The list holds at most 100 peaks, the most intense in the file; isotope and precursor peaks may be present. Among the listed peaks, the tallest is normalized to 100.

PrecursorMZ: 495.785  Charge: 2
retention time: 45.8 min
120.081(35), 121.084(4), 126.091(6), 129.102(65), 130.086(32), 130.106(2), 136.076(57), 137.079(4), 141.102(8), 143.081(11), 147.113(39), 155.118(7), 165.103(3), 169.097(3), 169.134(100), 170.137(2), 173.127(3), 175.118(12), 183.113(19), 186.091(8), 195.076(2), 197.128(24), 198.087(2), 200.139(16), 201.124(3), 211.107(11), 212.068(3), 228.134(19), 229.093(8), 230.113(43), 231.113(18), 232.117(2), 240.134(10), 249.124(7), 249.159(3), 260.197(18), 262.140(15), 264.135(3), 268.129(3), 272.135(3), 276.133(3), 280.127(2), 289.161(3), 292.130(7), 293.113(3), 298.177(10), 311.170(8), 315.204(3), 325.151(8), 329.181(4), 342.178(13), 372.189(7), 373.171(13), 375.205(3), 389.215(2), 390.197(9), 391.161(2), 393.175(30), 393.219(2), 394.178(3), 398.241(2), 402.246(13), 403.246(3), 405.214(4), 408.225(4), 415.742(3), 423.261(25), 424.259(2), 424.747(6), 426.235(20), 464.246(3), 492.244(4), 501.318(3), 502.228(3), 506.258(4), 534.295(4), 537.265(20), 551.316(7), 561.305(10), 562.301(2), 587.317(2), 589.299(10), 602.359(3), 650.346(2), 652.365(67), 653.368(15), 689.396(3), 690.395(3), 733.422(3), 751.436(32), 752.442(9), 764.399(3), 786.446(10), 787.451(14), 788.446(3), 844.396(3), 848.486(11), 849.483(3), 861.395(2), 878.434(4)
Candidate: AAPVTQYLK
Confidence: 99%
Matched intensity: 47%
Bonds covered: 7 of 8
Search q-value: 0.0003
Assigned peaks: y5 = 652.365, y1-H2O = 129.102, imm. Y = 136.076, y1 = 147.113, y1-NH3 = 130.086, y6 = 751.436, internal TQY = 393.175, y3 = 423.261, internal PVTQ = 426.235, y2 = 260.197, y5 13C = 653.368, b2 = 143.081, y7 = 848.486, internal PVTQY = 589.299, internal PVT = 298.177, b3 = 240.134, y6 13C = 752.442, internal VTQ-H2O = 311.170, y4 = 551.316, y7 2+ = 424.747, y4-NH3 = 534.295, imm. Y 13C = 137.079, internal VTQY = 492.244, internal VTQ = 329.181, internal TQYL = 506.258, internal QYL = 405.214, y7 13C = 849.483, internal TQY 13C = 394.178, y6-H2O = 733.422, y7-H2O 2+ = 415.742, y1-H2O 13C = 130.106
Likely co-fragmented peptide: LNNLFQDK, charge 2, m/z 496.26; its peaks: b2 = 228.134, y2 = 262.140, b3 = 342.178, y3 = 390.197, y4 = 537.265, y5 = 650.346, y7 = 878.434

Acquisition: The digest was prepared with trypsin. Which instrument? Q Exactive.